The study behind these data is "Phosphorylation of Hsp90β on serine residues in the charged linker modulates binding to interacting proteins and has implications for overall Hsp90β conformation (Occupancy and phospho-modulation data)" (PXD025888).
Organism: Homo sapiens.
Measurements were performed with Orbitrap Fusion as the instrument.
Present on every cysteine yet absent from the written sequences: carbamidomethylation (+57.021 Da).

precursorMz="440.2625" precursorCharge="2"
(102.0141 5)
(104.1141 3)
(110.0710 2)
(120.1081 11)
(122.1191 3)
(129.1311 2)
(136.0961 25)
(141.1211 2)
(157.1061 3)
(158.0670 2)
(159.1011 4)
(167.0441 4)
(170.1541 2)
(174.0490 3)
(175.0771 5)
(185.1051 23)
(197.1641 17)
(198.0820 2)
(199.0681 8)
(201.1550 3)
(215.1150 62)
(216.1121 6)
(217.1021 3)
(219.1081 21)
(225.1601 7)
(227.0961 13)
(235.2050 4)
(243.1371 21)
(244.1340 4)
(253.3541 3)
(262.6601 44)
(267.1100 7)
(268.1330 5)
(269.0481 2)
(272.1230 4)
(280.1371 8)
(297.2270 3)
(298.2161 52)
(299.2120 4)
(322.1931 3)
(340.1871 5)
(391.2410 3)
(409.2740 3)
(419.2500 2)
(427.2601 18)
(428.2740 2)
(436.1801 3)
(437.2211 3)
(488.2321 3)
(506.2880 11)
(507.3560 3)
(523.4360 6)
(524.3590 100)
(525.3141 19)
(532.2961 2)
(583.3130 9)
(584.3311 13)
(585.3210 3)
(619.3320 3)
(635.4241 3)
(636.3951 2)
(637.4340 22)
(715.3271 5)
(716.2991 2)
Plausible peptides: {"ELLPEIR(+10)": "near certain"}
Mods: a heavy SILAC label on R7
Monoisotopic mass: 878.5101 Da
Precursor mass error: +0.4 ppm
Taxon: Homo sapiens
Marked peaks:
m/z 298.2161: y2+
m/z 427.2601: y3+
m/z 262.6601: y4++
m/z 243.1371: b2+
m/z 506.2880: y4-H2O+
m/z 340.1871: LPE internal